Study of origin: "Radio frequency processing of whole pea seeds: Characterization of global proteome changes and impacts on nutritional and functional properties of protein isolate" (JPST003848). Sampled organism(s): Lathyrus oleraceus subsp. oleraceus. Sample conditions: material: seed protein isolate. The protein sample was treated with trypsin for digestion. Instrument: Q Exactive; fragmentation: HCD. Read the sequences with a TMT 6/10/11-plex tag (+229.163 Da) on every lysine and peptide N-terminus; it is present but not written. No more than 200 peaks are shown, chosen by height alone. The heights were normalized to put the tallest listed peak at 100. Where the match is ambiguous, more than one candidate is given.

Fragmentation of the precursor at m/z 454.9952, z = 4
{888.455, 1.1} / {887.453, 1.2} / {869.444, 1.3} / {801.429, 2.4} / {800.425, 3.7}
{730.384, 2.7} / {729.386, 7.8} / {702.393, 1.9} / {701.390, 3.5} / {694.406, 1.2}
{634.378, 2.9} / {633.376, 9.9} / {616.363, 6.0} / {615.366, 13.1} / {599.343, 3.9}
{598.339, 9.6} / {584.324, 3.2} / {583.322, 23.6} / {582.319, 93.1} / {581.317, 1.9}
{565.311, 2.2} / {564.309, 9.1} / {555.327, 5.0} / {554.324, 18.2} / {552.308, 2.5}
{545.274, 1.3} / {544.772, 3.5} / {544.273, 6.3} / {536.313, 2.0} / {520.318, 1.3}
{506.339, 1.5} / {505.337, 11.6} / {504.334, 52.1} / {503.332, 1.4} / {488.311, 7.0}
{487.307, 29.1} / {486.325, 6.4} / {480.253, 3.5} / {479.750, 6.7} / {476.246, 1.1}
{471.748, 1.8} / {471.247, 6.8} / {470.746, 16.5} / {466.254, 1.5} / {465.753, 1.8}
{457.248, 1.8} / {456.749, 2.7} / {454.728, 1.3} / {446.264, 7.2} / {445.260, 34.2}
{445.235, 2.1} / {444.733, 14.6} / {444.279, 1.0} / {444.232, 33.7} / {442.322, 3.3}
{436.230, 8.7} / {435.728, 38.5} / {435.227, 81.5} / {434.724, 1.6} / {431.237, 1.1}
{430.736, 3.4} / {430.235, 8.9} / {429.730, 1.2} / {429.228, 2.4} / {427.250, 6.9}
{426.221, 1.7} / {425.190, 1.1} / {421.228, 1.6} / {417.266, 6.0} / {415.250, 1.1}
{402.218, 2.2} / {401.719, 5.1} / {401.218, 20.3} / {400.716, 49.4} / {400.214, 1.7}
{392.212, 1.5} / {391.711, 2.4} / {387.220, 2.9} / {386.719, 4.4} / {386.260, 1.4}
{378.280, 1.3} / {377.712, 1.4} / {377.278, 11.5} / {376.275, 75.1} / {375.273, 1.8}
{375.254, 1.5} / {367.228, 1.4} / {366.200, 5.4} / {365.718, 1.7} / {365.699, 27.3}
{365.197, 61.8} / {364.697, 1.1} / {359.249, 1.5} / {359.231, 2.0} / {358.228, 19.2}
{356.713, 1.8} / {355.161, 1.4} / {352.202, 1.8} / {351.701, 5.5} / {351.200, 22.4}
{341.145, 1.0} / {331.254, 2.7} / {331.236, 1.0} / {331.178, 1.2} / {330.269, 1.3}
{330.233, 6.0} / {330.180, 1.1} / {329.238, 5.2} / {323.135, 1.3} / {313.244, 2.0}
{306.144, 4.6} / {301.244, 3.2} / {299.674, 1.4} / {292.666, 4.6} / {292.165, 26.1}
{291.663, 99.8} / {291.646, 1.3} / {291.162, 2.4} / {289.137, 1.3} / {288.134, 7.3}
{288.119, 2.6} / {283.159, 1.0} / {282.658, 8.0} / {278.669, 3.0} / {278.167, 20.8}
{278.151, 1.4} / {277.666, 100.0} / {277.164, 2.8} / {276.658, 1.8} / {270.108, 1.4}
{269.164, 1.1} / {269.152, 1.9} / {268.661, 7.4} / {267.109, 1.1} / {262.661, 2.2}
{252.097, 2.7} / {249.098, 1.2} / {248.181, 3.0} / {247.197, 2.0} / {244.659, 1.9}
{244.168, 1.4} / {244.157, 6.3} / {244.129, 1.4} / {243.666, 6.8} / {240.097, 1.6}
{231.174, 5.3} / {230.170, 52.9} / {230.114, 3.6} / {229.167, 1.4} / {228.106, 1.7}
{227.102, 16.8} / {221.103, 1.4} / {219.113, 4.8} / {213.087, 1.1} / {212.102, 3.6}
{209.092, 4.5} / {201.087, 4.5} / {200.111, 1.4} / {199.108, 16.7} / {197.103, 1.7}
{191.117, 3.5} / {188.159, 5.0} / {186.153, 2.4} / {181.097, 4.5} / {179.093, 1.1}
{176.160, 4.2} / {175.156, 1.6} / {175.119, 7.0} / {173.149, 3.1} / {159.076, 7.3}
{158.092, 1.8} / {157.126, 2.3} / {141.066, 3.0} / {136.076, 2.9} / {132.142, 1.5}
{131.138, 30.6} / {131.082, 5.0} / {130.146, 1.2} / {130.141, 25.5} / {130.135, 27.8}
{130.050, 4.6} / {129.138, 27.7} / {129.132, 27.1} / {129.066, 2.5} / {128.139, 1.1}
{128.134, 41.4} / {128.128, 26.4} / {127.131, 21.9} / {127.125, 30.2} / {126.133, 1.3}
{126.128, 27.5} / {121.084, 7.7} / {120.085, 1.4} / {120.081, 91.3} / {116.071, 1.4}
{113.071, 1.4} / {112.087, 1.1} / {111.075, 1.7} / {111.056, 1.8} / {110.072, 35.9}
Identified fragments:
376.275  y1
504.334  y2
633.376  y3
365.718  y4^2
430.235  y5^2
465.753  y6^2
358.228  b1
445.260  b2
582.319  b3
291.663  b3^2
729.386  b4
365.197  b4^2
800.425  b5
400.716  b5^2
887.453  b6
444.232  b6^2
479.750  b7^2
544.273  b8^2
359.249  y1-NH3
486.325  y2-H2O
487.307  y2-NH3
244.157  y2-NH3^2
615.366  y3-H2O
356.713  y4-H2O^2
456.749  y6-H2O^2
427.250  b2-H2O
564.309  b3-H2O
282.658  b3-H2O^2
391.711  b5-H2O^2
869.444  b6-H2O
435.227  b6-H2O^2
470.746  b7-H2O^2
330.233  a1
417.266  a2
554.324  a3
701.390  a4
131.082  internal AS-CO
141.066  internal AS-H2O
159.076  internal AS
191.117  internal FA-CO
199.108  internal EP-CO
201.087  internal AE
209.092  internal EP-H2O
212.102  internal ASA-H2O
219.113  internal FA
227.102  internal EP
230.114  internal ASA
270.108  internal SAE-H2O
288.119  internal SAE
288.134  internal FAS-H2O
306.144  internal FAS
355.161  internal PEQ
110.072  imm. H
120.081  imm. F
230.170  tag ion
126.128  tag reporter
126.133  tag reporter
127.125  tag reporter
127.131  tag reporter
128.128  tag reporter
128.134  tag reporter
128.139  tag reporter
129.132  tag reporter
129.138  tag reporter
130.135  tag reporter
130.141  tag reporter
130.146  tag reporter
131.138  tag reporter
111.075  imm. H M+1
121.084  imm. F M+1
132.142  tag reporter M+1
200.111  internal EP-CO M+1
228.106  internal EP M+1
231.174  tag ion M+1
244.659  y2-NH3^2 M+1
283.159  b3-H2O^2 M+1
289.137  internal FAS-H2O M+1
292.165  b3^2 M+1
292.666  b3^2 M+2
331.236  a1 M+1
359.231  b1 M+1
365.699  b4^2 M+1
366.200  b4^2 M+2
377.278  y1 M+1
378.280  y1 M+2
392.212  b5-H2O^2 M+1
401.218  b5^2 M+1
401.719  b5^2 M+2
402.218  b5^2 M+3
430.736  y5^2 M+1
431.237  y5^2 M+2
435.728  b6-H2O^2 M+1
436.230  b6-H2O^2 M+2
444.733  b6^2 M+1
445.235  b6^2 M+2
446.264  b2 M+1
457.248  y6-H2O^2 M+1
466.254  y6^2 M+1
471.247  b7-H2O^2 M+1
471.748  b7-H2O^2 M+2
480.253  b7^2 M+1
488.311  y2-NH3 M+1
505.337  y2 M+1
506.339  y2 M+2
544.772  b8^2 M+1
545.274  b8^2 M+2
555.327  a3 M+1
565.311  b3-H2O M+1
583.322  b3 M+1
584.324  b3 M+2
634.378  y3 M+1
702.393  a4 M+1
730.384  b4 M+1
801.429  b5 M+1
888.455  b6 M+1
Proposed sequence: QSHFASAEPEQK (high, 99%)
PTMs: only the fixed ones
Chemical formula: C74[13C]8H127N19[15N]2O25
Mass error: -0.2 ppm
Bond coverage: 11 of 11
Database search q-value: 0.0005
Order not shown by the fragments: none